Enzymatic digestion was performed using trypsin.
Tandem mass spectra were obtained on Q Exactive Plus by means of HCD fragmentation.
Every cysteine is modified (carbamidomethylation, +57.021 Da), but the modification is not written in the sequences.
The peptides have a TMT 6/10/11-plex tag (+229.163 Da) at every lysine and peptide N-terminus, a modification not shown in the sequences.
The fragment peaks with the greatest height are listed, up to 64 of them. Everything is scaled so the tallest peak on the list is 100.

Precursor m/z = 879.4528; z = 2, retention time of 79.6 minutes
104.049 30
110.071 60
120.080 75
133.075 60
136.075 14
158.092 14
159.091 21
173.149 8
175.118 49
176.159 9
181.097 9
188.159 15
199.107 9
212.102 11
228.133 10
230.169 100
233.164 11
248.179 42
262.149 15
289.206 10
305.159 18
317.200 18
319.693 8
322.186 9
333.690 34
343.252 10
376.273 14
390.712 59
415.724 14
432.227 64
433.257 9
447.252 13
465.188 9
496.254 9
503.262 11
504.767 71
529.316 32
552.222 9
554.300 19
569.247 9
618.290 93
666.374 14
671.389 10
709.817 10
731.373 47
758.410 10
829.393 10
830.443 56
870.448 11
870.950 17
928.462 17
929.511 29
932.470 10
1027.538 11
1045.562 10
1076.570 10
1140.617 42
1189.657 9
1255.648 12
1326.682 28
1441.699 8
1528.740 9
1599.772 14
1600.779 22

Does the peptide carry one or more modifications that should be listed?
No modifications to list.

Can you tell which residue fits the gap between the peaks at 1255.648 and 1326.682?
Observed 71.034, residue mass 71.037, matched to alanine (A).

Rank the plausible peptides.
1. SDADLVVFLSCFR - firm, 99%

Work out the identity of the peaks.
y1 = 175.118, y2 = 322.186, y4 = 569.247, y6 = 829.393, y7 = 928.462, y8 = 1027.538, y9 = 1140.617, y10 = 1255.648, y11 = 1326.682, y12 = 1441.699, b1 = 317.200, b2 = 432.227, b3 = 503.262, b4 = 618.290, b5 = 731.373, b6 = 830.443, b7 = 929.511, b8 = 1076.570, b9 = 1189.657, y1-NH3 = 158.092, y2-NH3 = 305.159, y3-NH3 = 465.188, y4-NH3 = 552.222, a1 = 289.206, p-H2O^2+ = 870.448, p-NH3^2+ = 870.950, imm(F) = 120.080, cleaved tag = 230.169

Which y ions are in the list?
y1, y2, y4, y6, y7, y8, y9, y10, y11 and y12.

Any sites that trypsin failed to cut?
No, none.